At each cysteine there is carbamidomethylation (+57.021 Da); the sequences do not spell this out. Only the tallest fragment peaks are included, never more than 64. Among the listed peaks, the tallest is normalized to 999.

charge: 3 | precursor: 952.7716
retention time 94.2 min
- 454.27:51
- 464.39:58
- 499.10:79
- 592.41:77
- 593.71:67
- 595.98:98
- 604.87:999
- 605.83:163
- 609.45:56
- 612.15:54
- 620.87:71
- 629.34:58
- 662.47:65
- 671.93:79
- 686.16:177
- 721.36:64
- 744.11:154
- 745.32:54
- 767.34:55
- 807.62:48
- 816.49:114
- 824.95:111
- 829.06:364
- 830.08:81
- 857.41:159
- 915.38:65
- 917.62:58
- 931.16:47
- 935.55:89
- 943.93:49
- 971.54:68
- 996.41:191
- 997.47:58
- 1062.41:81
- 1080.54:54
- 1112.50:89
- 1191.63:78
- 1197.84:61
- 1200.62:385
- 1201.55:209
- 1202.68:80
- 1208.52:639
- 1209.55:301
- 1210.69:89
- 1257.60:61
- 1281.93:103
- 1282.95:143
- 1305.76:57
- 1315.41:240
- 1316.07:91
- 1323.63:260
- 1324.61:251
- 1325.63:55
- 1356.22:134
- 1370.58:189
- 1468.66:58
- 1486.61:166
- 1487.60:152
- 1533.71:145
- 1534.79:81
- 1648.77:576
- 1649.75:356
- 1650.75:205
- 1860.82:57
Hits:
- ARPEGAFQNNDGLYDPDCDEKGLFK, very strong
Chemical formula: C123H182N34O43S; Monoisotopic mass: 2855.2821 Da; Mass error: +3.8 ppm; Share of listed intensity explained: 73%; Cleavages seen: 14 of 24; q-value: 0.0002; Observed mass: 2855.293 Da; Order not fixed by the main ion series: A1-R2, P3-E4, G5-Q8, N10-D11, P16-D17, C18-D19, G22-L23, F24-K25
Marked peaks: b(4) = 454.27, y(4) = 464.39, y(5) = 592.41, y(10)++ = 604.87, y(11)++ = 662.47, b(13)++ = 686.16, y(6) = 721.36, y(12)++ = 744.11, b(14)++ = 767.34, b(15)++ = 824.95, y(14)++ = 829.06, b(8) = 857.41, b(17)++ = 931.16, b(9) = 971.54, y(8) = 996.41, y(8) iso1 = 997.47, b(11) = 1200.62, b(11) iso1 = 1201.55, y(10) = 1208.52, y(10) iso1 = 1209.55, b(12) = 1257.60, b(23)++ = 1281.93, y(23)++ = 1315.41, y(11) = 1323.63, y(11) iso1 = 1324.61, b(13) = 1370.58, y(12)-H2O = 1468.66, y(12) = 1486.61, y(12) iso1 = 1487.60, b(14) = 1533.71, b(14) iso1 = 1534.79, b(15) = 1648.77, b(15) iso1 = 1649.75, b(17) = 1860.82

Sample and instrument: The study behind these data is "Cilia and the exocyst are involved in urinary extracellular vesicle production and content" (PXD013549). The sample material stems from Canis lupus familiaris. Conditions of this sample: strain: MDCK; material: extracellular vesicles from conditioned medium; medium: MEM with 5% exosome-depleted FBS; extract: ultracentrifugation pellet, tryptic digest. Proteins were subjected to digestion with trypsin. Run on LTQ Orbitrap Elite. The fragment scans are low resolution (about ±0.5 m/z).